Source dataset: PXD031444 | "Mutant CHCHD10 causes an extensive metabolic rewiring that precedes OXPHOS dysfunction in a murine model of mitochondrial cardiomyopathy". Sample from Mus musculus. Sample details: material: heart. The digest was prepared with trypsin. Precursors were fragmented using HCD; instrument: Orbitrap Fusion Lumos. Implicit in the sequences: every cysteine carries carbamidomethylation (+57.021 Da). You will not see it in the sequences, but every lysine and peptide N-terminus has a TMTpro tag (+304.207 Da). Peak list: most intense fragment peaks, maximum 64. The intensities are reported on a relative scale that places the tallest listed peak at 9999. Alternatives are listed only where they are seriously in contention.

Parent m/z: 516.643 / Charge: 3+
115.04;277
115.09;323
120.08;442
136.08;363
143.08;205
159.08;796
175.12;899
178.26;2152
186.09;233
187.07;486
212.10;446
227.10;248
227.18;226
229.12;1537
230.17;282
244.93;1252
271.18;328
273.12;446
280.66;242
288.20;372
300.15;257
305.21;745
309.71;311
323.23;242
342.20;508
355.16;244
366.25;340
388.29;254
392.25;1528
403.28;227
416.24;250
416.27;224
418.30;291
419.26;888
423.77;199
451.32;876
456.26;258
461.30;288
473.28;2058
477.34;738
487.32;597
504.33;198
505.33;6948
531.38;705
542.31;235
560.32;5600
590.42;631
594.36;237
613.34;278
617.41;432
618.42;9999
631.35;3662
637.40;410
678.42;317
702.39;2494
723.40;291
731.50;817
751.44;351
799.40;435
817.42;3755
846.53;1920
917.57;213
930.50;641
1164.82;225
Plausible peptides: {"SLLLDAASGQLR": "confident, 99%"}
Modified residues: only the fixed ones
Molecular formula: C61[13C]7H119N17[15N]2O21
Theoretical neutral mass: 1546.9003 Da
Share of listed intensity explained: 80%
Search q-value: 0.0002
Species: Mus musculus
Observed mass: 1546.907 Da
Order not fixed by the main ion series: none
Peak labels: 115.09 -> internal AA-CO | 143.08 -> internal AA | 159.08 -> internal AS | 175.12 -> y1 | 186.09 -> internal GQ | 187.07 -> internal DA | 227.18 -> internal LL | 229.12 -> internal LD | 271.18 -> y2-NH3 | 273.12 -> internal SGQ | 280.66 -> y5²⁺ | 288.20 -> y2 | 300.15 -> internal LDA | 305.21 -> intact tag | 342.20 -> internal LLD | 392.25 -> b1 | 416.27 -> y3 | 456.26 -> y4-NH3 | 473.28 -> y4 | 477.34 -> a2 | 487.32 -> b2-H2O | 505.33 -> b2 | 542.31 -> y5-H2O | 560.32 -> y5 | 590.42 -> a3 | 613.34 -> y6-H2O | 618.42 -> b3 | 631.35 -> y6 | 702.39 -> y7 | 731.50 -> b4 | 799.40 -> y8-H2O | 817.42 -> y8 | 846.53 -> b5 | 917.57 -> b6 | 930.50 -> y9